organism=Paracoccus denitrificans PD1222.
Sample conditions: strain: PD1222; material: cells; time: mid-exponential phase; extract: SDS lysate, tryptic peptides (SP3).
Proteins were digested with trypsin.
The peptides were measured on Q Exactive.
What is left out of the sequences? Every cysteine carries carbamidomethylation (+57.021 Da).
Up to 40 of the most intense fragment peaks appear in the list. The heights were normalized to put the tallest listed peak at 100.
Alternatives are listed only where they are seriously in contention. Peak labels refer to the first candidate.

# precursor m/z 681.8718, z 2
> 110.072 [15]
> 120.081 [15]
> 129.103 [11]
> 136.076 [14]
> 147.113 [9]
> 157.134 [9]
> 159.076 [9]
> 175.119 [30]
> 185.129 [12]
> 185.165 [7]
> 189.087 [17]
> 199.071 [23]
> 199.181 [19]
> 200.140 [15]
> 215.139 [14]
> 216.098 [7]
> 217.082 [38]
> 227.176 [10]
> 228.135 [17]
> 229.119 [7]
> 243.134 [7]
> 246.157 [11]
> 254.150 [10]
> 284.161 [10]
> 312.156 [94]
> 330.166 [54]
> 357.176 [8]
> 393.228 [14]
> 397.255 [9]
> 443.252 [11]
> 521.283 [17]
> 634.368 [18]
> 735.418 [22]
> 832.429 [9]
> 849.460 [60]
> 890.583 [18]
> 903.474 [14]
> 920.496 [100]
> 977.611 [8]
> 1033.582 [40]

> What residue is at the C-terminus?
R, arginine.

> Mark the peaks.
y1 (175.12), y2 (246.16), y3 (393.23), y4 (521.28), y5 (634.37), y6 (735.42), y7 (849.46), y8 (920.50), y9 (1033.58), b2 (217.08), b3 (330.17), b4 (443.25), y7-NH3 (832.43), y8-NH3 (903.47), b2-H2O (199.07), b3-H2O (312.16), a2 (189.09), internal LA-CO (157.13), internal LA (185.13), internal LL-CO (199.18), internal TL (215.14), internal NT (216.10), internal LL (227.18), immonium F (120.08)

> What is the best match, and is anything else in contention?
DTLLANTLQFAR
Chance of being right: 99%